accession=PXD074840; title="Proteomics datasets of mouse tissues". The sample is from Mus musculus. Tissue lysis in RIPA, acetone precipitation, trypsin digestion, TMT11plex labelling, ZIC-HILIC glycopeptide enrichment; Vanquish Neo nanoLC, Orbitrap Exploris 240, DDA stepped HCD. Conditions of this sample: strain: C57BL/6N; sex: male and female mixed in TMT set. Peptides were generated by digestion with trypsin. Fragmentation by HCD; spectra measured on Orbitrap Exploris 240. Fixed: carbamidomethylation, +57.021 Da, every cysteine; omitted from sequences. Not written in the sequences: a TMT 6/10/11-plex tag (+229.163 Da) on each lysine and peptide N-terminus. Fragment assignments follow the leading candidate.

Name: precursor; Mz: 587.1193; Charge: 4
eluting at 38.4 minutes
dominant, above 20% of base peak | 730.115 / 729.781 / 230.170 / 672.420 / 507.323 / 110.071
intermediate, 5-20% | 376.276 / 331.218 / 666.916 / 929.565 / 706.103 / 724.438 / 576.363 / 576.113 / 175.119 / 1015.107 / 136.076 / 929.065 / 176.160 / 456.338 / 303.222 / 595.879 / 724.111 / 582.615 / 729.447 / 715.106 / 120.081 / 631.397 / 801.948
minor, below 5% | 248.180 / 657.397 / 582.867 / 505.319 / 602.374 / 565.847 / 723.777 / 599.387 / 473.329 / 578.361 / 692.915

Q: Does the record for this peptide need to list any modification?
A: The answer is no.

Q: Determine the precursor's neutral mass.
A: Mass (neutral) 2344.448 Da, computed as (m/z − 1.00728) × 4.

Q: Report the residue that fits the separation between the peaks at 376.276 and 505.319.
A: The gap is 129.043, which matches glutamate (E), residue mass 129.043.

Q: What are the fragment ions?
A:
230.170	cleaved tag
303.222	a_1
331.218	b_1
376.276	y_1
505.319	y_2
507.323	b_5++
578.361	b_7++
582.615	parent-H2O++++
582.867	parent-NH3++++
595.879	y_7++
602.374	y_11+++
631.397	y_8++
657.397	b_9++
666.916	y_9++
672.420	y_13+++
692.915	b_10++

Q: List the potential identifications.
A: TPIKDAATGAVKEK
Chance of being right: 0.99
Other contenders: none

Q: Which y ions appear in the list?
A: y1, y2, y7, y8, y9, y11 and y13.

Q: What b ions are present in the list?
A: b1, b5, b7, b9 and b10.

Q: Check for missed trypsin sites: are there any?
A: 2 left uncut: after K4 and K12.

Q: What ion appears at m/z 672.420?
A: The ion y_13+++ gives the peak at m/z 672.420; it corresponds to the last 13 residues (PIKDAATGAVKEK), charge 3+.